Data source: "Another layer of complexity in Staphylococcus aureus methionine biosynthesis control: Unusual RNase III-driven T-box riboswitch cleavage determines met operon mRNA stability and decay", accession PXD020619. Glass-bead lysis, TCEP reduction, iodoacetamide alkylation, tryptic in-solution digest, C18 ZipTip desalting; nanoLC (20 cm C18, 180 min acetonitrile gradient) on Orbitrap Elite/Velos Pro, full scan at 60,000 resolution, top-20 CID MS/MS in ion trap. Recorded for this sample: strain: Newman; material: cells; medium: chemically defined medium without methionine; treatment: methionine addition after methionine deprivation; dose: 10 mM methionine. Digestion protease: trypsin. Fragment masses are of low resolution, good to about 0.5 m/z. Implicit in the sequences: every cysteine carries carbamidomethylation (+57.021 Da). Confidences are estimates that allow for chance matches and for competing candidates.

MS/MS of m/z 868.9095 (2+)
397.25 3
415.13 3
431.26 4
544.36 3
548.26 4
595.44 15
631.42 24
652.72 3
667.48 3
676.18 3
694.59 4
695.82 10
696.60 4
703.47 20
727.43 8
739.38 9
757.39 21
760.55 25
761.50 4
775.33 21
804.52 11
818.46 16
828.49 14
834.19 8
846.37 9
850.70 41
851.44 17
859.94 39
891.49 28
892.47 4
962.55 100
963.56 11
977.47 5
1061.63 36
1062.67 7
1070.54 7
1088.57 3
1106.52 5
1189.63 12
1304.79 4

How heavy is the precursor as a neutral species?
Taking the proton mass 1.00728 off the m/z and then multiplying by 2 gives 1735.804 Da.

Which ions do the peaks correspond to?
415.13: b4-H2O+
431.26: y3+
544.36: y4+
548.26: b5+
595.44: y10++
631.42: y5+
694.59: y12-H2O++
703.47: y12++
757.39: b7-H2O+
760.55: y6+
761.50: y6+ M+1
775.33: b7+
804.52: y14++
818.46: a8+
828.49: b8-H2O+
846.37: b8+
859.94: precursor-H2O++
891.49: y7+
892.47: y7+ M+1
962.55: y8+
963.56: y8+ M+1
977.47: b9+
1061.63: y9+
1062.67: y9+ M+1
1088.57: b10-H2O+
1106.52: b10+
1189.63: y10+
1304.79: y11+

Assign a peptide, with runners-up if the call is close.
ESDTDKVAMESLQQR
Posterior probability: 0.99

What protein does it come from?
DNA gyrase subunit A (gyrA, P20831), residues 400 to 414 (shared; other genes: 2).

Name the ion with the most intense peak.
That peak, m/z 962.55, is y8+: the last 8 residues (AMESLQQR), charge 1+.

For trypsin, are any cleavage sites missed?
1, on the C-terminal side of K6.